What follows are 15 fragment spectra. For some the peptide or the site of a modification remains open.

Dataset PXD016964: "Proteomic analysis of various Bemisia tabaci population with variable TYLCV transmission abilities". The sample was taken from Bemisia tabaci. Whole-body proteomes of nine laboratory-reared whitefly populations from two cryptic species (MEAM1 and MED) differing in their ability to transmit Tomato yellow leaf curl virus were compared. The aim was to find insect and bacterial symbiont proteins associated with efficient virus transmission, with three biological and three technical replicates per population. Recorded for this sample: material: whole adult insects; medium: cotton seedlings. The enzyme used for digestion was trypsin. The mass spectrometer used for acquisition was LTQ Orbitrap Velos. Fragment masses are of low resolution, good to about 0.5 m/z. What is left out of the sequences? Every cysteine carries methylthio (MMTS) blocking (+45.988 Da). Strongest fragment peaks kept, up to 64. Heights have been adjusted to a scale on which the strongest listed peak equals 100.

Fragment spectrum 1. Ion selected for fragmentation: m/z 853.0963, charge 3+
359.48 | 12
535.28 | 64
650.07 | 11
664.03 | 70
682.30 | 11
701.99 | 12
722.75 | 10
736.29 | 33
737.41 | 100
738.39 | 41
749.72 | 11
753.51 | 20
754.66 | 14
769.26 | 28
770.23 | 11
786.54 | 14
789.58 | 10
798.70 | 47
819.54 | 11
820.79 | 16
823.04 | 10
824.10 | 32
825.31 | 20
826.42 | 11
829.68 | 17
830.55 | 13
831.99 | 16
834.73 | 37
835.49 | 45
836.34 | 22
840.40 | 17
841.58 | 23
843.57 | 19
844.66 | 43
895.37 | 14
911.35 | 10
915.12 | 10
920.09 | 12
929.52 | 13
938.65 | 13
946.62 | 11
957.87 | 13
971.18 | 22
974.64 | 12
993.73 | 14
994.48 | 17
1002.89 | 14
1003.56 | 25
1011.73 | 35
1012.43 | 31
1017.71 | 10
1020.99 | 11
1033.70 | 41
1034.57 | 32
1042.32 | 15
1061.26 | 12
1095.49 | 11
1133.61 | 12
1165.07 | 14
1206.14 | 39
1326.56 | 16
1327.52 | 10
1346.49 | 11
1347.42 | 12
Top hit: YKPTDATTNPSLILMAASM[Oxidation]PQYK, uncertain; else YKPTDATTNPSLILM[Oxidation]AASMPQYK, uncertain
Neutral mass: 2556.267 Da
Marked peaks under the best match:
* 535.28 = y4
* 682.30 = y5 +M[Oxidation]
* 769.26 = y6 +S
* 840.40 = y7 +A
* 911.35 = y8 +A
* 1042.32 = y9 +M
* 1133.61 = y21²⁺
* 798.70 = y22³⁺ +K
* 701.99 = b13²⁺
* 824.10 = b15²⁺ +LM
* 895.37 = b17²⁺ +AA
* 938.65 = b18²⁺ +S
* 1011.73 = b19²⁺ +M[Oxidation]
* 1206.14 = b22²⁺ +PQY
* 929.52 = b18-H2O²⁺
* 770.23 = y6 M+1

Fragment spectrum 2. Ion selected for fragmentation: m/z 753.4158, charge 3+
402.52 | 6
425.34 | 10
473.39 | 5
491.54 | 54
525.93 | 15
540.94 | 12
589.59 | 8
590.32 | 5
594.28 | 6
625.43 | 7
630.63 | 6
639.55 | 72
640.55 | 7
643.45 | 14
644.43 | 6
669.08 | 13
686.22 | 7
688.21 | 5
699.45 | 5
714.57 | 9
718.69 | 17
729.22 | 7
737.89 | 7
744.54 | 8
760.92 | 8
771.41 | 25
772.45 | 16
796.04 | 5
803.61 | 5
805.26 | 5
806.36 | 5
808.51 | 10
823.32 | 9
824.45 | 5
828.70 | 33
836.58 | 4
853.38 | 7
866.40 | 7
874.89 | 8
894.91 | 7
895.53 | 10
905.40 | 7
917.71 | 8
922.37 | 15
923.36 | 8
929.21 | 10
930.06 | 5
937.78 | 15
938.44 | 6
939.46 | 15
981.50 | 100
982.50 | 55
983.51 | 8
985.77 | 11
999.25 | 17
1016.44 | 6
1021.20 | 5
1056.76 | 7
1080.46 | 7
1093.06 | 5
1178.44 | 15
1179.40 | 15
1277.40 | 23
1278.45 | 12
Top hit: NFYGGNGIVGAQVPLGAGIALAAK, secure
Chemical formula: C103H164N28O29
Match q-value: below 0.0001
Neutral mass: 2257.226 Da
Marked peaks:
* 473.39 = y5
* 643.45 = y7 +GI
* 714.57 = y8 +A
* 771.41 = y9 +G
* 981.50 = y11 +PL
* 491.54 = y11²⁺
* 540.94 = y12²⁺ +V
* 669.08 = y15²⁺ +GAQ
* 718.69 = y16²⁺ +V
* 803.61 = y18²⁺ +GI
* 917.71 = y21²⁺ +GGN
* 999.25 = y22²⁺ +Y
* 425.34 = b3 +NFY
* 823.32 = b8
* 922.37 = b9 +V
* 525.93 = b11²⁺ +GA
* 1178.44 = b12 +Q
* 589.59 = b12²⁺
* 1277.40 = b13 +V
* 639.55 = b13²⁺
* 744.54 = b15²⁺ +PL
* 808.51 = b17²⁺ +GA
* 929.21 = b20²⁺ +GIA
* 985.77 = b21²⁺ +L
* 1021.20 = b22²⁺ +A
* 866.40 = y10-H2O
* 805.26 = b8-H2O
* 905.40 = b9-NH3
* 644.43 = y7 M+1
* 772.45 = y9 M+1
* 824.45 = b8 M+1
* 923.36 = b9 M+1
* 982.50 = y11 M+1
* 1278.45 = b13 M+1

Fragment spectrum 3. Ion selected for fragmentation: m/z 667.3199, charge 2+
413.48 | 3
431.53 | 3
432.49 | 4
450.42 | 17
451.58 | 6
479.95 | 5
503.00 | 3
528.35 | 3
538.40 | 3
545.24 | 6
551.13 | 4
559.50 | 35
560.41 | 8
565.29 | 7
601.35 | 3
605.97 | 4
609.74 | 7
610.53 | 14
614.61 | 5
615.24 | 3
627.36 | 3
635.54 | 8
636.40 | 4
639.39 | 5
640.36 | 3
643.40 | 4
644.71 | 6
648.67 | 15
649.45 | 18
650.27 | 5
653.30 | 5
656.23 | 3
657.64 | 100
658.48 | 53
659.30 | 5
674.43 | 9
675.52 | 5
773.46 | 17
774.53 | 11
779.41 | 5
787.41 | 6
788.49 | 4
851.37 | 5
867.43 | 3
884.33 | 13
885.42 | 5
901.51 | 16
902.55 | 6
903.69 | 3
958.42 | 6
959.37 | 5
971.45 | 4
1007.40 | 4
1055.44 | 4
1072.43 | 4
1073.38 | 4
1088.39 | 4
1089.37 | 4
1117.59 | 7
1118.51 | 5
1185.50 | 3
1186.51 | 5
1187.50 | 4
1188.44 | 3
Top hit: [Acetyl]-M[Oxidation]GKGKGGGGGGGGGGGK, uncertain
Neutral mass: 1332.625 Da
Marked peaks:
* 560.41 = b5
* 674.43 = b7 +GG
* 788.49 = b9 +GG
* 643.40 = y10-NH3
* 675.52 = b7 M+1

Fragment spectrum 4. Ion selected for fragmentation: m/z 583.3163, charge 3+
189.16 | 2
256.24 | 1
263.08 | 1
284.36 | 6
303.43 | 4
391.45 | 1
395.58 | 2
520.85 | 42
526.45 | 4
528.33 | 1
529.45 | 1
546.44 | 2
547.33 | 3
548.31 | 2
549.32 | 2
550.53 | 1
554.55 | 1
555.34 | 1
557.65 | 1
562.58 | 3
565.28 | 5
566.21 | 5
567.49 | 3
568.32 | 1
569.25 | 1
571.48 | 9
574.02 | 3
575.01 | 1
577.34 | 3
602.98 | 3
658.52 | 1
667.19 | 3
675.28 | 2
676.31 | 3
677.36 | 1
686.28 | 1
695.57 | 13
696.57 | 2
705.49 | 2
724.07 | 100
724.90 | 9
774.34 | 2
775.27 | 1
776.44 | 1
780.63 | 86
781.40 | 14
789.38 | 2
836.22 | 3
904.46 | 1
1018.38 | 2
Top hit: STIGGQIMALTGTVDKR, secure
Chemical formula: C73H130N22O25S
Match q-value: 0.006
Neutral mass: 1746.927 Da
Marked peaks:
* 303.43 = y2 +KR
* 546.44 = y10²⁺
* 602.98 = y11²⁺ +I
* 667.19 = y12²⁺ +Q
* 695.57 = y13²⁺ +G
* 724.07 = y14²⁺ +G
* 780.63 = y15²⁺ +I
* 520.85 = y15³⁺
* 189.16 = b2 +ST
* 284.36 = b3-H2O
* 526.45 = b6-H2O

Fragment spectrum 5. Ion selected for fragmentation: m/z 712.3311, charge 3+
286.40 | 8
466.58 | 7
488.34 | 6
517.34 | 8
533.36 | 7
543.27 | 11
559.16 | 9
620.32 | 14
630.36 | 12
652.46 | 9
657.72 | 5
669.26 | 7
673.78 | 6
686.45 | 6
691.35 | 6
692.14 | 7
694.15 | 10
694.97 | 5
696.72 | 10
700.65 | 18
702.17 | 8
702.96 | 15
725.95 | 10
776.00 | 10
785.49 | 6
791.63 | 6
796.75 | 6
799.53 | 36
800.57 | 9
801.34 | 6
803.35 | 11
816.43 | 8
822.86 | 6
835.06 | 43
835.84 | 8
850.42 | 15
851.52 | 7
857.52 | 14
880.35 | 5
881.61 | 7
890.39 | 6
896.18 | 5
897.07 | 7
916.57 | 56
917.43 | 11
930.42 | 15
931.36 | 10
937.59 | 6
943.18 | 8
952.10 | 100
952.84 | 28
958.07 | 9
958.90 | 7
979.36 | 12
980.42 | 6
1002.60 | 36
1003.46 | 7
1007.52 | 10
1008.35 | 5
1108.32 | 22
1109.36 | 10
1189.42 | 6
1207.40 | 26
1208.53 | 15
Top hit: MTAYAFFVQTCREEHKK, secure
Chemical formula: C94H143N25O26S3
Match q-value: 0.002
Neutral mass: 2133.971 Da
Marked peaks:
* 488.34 = y7²⁺
* 652.46 = y10²⁺ +VQT
* 725.95 = y11²⁺ +F
* 799.53 = y12²⁺ +F
* 835.06 = y13²⁺ +A
* 916.57 = y14²⁺ +Y
* 952.10 = y15²⁺ +A
* 1002.60 = y16²⁺ +T

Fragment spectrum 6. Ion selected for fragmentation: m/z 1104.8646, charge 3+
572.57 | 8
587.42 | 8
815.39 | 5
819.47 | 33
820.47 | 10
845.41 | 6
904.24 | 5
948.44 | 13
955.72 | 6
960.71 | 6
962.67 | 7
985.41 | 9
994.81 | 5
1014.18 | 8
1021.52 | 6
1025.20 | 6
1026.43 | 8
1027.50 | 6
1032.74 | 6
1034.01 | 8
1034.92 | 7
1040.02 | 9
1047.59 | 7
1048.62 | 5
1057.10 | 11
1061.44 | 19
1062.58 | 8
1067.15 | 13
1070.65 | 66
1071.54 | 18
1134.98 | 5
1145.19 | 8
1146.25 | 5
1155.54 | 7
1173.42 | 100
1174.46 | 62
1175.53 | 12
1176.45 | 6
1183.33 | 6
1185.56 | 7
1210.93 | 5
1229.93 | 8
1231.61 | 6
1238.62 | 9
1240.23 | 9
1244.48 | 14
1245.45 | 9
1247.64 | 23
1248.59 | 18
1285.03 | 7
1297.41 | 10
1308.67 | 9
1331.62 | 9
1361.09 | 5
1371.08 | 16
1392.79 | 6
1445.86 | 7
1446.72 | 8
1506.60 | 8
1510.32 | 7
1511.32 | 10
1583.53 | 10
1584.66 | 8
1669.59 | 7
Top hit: LRDMVPEECLVQALYDFAPQEPGELEFK, probable
Chemical formula: C148H226N34O46S3
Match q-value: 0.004
Neutral mass: 3311.572 Da
Marked peaks:
* 819.47 = y7
* 948.44 = y8 +E
* 1173.42 = y10 +PQ
* 1244.48 = y11 +A
* 1506.60 = y13 +DF
* 1669.59 = y14 +Y
* 1067.15 = y27³⁺
* 1331.62 = b11
* 904.24 = b15²⁺
* 1070.65 = b18²⁺ +DFA
* 1183.33 = b20²⁺ +PQ
* 1247.64 = b21²⁺ +E
* 1445.86 = b25²⁺
* 1510.32 = b26²⁺ +E
* 1583.53 = b27²⁺ +F
* 1155.54 = y10-H2O
* 1238.62 = b21-H2O²⁺
* 587.42 = y10²⁺ or a5
* 1061.44 = b18-H2O²⁺ or y27-H2O³⁺
* 820.47 = y7 M+1
* 1174.46 = y10 M+1
* 1245.45 = y11 M+1

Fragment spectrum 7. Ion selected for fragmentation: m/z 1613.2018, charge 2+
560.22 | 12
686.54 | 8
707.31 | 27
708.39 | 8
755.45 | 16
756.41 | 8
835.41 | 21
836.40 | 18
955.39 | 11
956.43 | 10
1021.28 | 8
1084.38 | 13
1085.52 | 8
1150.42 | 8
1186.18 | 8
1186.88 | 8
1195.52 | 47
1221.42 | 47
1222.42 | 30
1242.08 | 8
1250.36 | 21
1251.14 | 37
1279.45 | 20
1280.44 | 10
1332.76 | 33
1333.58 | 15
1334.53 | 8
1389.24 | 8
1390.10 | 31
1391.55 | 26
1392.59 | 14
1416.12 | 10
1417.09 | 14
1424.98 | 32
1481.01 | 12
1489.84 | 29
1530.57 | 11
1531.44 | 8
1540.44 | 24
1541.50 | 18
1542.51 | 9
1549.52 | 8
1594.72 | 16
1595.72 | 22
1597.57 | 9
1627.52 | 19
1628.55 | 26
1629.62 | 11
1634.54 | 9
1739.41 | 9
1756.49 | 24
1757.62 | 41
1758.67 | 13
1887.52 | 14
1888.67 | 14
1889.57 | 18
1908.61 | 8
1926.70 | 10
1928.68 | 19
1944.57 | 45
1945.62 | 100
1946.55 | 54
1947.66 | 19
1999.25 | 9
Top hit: CPEALFQPSFLGMEACGIHETTYNSIM[Oxidation]K, probable
Chemical formula: C139H213N33O43S6
Neutral mass: 3224.389 Da
Marked peaks:
* 1889.57 = y16
* 1390.10 = y24²⁺
* 560.22 = b5
* 707.31 = b6 +F
* 835.41 = b7 +Q
* 1279.45 = b11
* 955.39 = y8-H2O
* 1084.38 = y9-H2O
* 1221.42 = y10-H2O
* 1391.55 = y12-H2O
* 1928.68 = y17-H2O
* 1021.28 = y18-H2O²⁺
* 1186.88 = y21-H2O²⁺
* 1251.14 = y22-H2O²⁺
* 708.39 = b6 M+1
* 1085.52 = y9-H2O M+1
* 1222.42 = y10-H2O M+1
* 1280.44 = b11 M+1
* 1392.59 = y12-H2O M+1

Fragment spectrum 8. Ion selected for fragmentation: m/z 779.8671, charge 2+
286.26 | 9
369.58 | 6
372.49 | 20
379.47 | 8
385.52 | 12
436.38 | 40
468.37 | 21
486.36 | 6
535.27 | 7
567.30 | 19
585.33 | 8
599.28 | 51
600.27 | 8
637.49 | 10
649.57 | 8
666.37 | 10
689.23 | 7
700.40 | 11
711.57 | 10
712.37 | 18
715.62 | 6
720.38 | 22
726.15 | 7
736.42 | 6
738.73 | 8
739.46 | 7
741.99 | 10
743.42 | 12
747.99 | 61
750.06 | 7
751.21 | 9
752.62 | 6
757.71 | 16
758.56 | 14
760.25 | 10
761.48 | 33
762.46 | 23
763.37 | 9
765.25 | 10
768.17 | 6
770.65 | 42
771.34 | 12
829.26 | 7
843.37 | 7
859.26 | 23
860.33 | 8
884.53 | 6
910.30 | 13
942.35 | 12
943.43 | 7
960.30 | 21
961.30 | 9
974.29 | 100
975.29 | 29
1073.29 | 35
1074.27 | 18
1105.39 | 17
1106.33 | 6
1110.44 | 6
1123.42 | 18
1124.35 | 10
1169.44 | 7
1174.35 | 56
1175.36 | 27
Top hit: VGEVTVDM[Oxidation]IYGGM[Oxidation]R, secure
Chemical formula: C65H107N17O23S2
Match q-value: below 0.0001
Neutral mass: 1557.720 Da
Marked peaks:
* 436.38 = y4
* 599.28 = y5 +Y
* 712.37 = y6 +I
* 859.26 = y7 +M[Oxidation]
* 974.29 = y8 +D
* 1073.29 = y9 +V
* 1174.35 = y10 +T
* 637.49 = y11²⁺ +V
* 286.26 = b3 +VGE
* 486.36 = b5 +VT
* 585.33 = b6 +V
* 700.40 = b7 +D
* 960.30 = b9 +M[Oxidation]I
* 1123.42 = b10 +Y
* 567.30 = b6-H2O
* 829.26 = b8-H2O
* 942.35 = b9-H2O
* 1105.39 = b10-H2O
* 770.65 = precursor-H2O²⁺
* 600.27 = y5 M+1
* 860.33 = y7 M+1
* 943.43 = b9-H2O M+1
* 961.30 = b9 M+1
* 975.29 = y8 M+1
* 1074.27 = y9 M+1
* 1106.33 = b10-H2O M+1
* 1124.35 = b10 M+1
* 1175.36 = y10 M+1

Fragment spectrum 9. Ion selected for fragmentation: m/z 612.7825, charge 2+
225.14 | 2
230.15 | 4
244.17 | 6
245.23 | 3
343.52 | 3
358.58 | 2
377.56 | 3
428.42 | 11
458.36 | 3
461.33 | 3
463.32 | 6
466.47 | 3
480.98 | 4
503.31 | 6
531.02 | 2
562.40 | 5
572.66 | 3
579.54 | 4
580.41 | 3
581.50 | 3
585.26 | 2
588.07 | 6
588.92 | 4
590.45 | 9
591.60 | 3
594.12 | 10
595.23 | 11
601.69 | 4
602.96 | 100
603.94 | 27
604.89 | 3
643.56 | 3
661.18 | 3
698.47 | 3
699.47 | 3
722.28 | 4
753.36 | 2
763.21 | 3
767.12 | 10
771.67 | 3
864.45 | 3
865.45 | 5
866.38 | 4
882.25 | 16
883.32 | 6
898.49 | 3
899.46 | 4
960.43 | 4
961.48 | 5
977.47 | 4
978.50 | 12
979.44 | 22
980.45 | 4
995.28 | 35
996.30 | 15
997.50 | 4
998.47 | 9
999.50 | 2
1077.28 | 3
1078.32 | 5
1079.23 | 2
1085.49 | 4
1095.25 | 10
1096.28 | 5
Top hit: TKLDCDNLEK, probable
Chemical formula: C49H85N13O19S2
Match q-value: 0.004
Neutral mass: 1223.550 Da
Marked peaks:
* 503.31 = y4
* 767.12 = y6 +CD
* 882.25 = y7 +D
* 995.28 = y8 +L
* 230.15 = b2 +TK
* 722.28 = b6
* 1078.32 = b9 +NLE
* 883.32 = y7 M+1
* 996.30 = y8 M+1
* 1079.23 = b9 M+1

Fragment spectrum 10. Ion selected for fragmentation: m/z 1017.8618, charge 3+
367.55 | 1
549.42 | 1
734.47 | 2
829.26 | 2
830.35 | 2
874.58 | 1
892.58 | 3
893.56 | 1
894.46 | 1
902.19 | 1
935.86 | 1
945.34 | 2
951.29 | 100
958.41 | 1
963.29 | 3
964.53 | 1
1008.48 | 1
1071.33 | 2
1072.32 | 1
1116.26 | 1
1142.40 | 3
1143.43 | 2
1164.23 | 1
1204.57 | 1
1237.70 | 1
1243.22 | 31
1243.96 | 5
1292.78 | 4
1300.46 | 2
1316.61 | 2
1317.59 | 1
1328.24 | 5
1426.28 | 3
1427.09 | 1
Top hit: TVPVAVPGVTFLSGGQSEEEASVHLDAINK, uncertain
Neutral mass: 3050.564 Da
Marked peaks:
* 1243.22 = y24²⁺
* 1292.78 = y25²⁺ +V
* 1328.24 = y26²⁺ +A
* 1426.28 = y28²⁺ +PV
* 951.29 = y28³⁺

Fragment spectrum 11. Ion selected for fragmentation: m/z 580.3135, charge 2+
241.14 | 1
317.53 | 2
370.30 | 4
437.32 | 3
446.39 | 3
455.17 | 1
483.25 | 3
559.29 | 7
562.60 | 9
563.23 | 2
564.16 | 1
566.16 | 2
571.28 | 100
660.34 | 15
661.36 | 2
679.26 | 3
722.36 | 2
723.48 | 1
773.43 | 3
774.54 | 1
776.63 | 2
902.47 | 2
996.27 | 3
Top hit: QEELTLEGIK, secure
Chemical formula: C50H86N12O19
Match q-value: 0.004
Neutral mass: 1158.612 Da
Marked peaks:
* 446.39 = y4
* 559.29 = y5 +L
* 660.34 = y6 +T
* 773.43 = y7 +L
* 902.47 = y8 +E
* 241.14 = b2-NH3
* 483.25 = b4-NH3
* 571.28 = precursor-H2O²⁺
* 661.36 = y6 M+1
* 774.54 = y7 M+1

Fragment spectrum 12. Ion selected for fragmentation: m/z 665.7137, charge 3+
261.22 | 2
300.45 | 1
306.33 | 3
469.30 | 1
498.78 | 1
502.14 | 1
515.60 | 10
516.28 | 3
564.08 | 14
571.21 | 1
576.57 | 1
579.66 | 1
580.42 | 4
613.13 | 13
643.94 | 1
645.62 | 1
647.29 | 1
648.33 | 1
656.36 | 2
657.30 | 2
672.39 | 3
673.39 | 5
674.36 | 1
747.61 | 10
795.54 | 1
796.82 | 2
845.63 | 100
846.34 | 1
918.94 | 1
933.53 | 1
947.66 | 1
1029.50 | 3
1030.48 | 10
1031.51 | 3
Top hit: TGFPVPIAIALDTKGPEIR, probable
Chemical formula: C92H151N23O26
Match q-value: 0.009
Neutral mass: 1994.119 Da
Marked peaks:
* 747.61 = y14²⁺
* 845.63 = y16²⁺ +PV
* 564.08 = y16³⁺
* 613.13 = y17³⁺ +F

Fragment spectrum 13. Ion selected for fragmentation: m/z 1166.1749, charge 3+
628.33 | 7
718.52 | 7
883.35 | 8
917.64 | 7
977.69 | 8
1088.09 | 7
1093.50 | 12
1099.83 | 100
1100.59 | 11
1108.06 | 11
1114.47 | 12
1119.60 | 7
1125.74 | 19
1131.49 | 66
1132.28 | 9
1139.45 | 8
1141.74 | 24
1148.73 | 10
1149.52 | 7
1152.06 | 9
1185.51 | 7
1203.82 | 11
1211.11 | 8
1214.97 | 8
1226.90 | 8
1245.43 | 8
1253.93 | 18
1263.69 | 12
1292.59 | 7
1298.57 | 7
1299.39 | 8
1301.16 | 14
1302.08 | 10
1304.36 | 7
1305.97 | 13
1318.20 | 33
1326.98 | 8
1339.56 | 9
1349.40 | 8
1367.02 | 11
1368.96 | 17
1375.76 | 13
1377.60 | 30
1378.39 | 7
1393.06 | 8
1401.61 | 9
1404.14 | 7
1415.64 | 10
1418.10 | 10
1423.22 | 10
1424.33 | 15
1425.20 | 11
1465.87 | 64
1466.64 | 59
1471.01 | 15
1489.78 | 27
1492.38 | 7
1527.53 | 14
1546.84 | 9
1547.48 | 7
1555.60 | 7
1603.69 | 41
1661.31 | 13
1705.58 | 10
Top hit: DNLTLWTSDMQGDGETEQKEQVQDVEDLDAS, probable
Chemical formula: C143H222N38O62S
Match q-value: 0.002
Neutral mass: 3495.503 Da
Marked peaks:
* 1603.69 = y14
* 917.64 = y16²⁺ +TE
* 1326.98 = y24²⁺
* 1377.60 = y25²⁺ +T
* 1471.01 = y26²⁺ +W
* 1527.53 = y27²⁺ +L
* 883.35 = b16²⁺
* 1203.82 = b21²⁺
* 1253.93 = b22²⁺ +V
* 1546.84 = b27²⁺
* 1415.64 = b25-H2O²⁺

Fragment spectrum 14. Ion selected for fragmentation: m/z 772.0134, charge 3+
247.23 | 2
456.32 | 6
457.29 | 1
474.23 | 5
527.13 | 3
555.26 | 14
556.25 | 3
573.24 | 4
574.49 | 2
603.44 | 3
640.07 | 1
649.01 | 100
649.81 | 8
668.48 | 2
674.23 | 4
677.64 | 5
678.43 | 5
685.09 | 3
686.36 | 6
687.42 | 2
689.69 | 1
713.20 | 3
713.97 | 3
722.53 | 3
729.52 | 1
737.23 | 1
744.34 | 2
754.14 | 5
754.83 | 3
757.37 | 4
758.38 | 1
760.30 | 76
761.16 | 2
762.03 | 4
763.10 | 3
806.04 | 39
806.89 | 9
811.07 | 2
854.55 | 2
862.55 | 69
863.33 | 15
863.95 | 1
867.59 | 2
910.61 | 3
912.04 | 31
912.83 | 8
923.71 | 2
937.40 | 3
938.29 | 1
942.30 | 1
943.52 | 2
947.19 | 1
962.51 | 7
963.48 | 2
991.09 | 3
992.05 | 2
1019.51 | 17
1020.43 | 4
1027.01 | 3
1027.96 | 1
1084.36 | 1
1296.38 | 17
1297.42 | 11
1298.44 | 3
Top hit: EFGGTVLANACGPCIGQWDRK, secure
Chemical formula: C98H152N28O29S4
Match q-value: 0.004
Neutral mass: 2313.018 Da
Marked peaks:
* 603.44 = y10²⁺
* 677.64 = y11²⁺ +C
* 713.20 = y12²⁺ +A
* 806.04 = y14²⁺ +AN
* 862.55 = y15²⁺ +L
* 912.04 = y16²⁺ +V
* 962.51 = y17²⁺ +T
* 991.09 = y18²⁺ +G
* 1019.51 = y19²⁺ +G
* 555.26 = b11²⁺
* 474.23 = b5-H2O
* 573.24 = b6-H2O
* 686.36 = b7-H2O
* 757.37 = b8-H2O
* 687.42 = b7-H2O M+1
* 758.38 = b8-H2O M+1

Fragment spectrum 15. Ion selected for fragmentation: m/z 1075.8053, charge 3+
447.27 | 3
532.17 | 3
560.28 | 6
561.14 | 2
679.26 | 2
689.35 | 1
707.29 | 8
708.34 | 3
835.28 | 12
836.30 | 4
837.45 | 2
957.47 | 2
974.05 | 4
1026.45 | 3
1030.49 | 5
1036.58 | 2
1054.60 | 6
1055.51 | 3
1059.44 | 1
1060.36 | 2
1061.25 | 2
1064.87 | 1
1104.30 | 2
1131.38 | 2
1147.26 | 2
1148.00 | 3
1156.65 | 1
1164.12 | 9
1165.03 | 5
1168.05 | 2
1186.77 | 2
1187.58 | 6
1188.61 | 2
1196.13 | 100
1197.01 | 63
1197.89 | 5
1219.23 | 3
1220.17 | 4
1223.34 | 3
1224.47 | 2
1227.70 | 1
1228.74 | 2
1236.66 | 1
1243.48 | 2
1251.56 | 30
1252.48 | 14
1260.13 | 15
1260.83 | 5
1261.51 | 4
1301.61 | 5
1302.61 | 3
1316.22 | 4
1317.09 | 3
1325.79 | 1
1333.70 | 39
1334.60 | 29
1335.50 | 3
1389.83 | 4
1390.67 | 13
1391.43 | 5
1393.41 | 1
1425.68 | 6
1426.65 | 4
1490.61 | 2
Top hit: CPEALFQPSFLGM[Oxidation]EACGIHETTYNSIMK, probable
Chemical formula: C139H213N33O43S6
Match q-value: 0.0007
Neutral mass: 3224.394 Da
Marked peaks:
* 974.05 = y17²⁺
* 1030.49 = y18²⁺ +L
* 1196.13 = y21²⁺ +PSF
* 1260.13 = y22²⁺ +Q
* 1333.70 = y23²⁺ +F
* 1425.68 = y25²⁺ +AL
* 447.27 = b4
* 560.28 = b5 +L
* 707.29 = b6 +F
* 835.28 = b7 +Q
* 1261.51 = b11-H2O
* 561.14 = b5 M+1
* 708.34 = b6 M+1
* 836.30 = b7 M+1